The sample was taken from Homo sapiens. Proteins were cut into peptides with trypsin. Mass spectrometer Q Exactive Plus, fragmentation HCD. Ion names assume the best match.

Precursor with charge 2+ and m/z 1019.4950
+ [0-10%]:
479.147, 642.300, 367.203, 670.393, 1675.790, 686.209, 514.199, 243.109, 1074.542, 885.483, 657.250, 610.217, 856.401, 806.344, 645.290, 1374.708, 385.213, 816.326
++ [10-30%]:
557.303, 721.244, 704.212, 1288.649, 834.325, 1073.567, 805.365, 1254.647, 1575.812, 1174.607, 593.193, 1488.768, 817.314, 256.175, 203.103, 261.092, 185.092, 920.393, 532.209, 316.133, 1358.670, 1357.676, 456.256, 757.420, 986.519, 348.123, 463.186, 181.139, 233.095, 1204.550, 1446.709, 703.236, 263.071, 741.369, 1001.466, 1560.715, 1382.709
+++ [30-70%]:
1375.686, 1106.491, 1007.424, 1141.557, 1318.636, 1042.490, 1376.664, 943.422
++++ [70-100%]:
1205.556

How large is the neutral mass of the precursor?
2036.975 Da = 2 × (m/z − 1.00728).

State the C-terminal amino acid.
K = lysine.

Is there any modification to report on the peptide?
Yes, this peptide has a heavy SILAC label on K19.

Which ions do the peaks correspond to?
256.175 -> y2, 385.213 -> y3, 456.256 -> y4, 557.303 -> y5, 670.393 -> y6, 757.420 -> y7, 885.483 -> y8, 986.519 -> y9, 1073.567 -> y10, 1174.607 -> y11, 1288.649 -> y12, 1375.686 -> y13, 1488.768 -> y14, 1575.812 -> y15, 203.103 -> b2, 463.186 -> b4, 367.203 -> y3-H2O, 1357.676 -> y13-H2O, 1358.670 -> y13-NH3, 185.092 -> b2-H2O, 316.133 -> b3-H2O, 532.209 -> b5-H2O, 645.290 -> b6-H2O, 348.123 -> int MES

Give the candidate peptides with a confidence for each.
TTMESISNTSTQSLTAETK(+8)
Confidence: 99%
Lower-ranked matches: n/a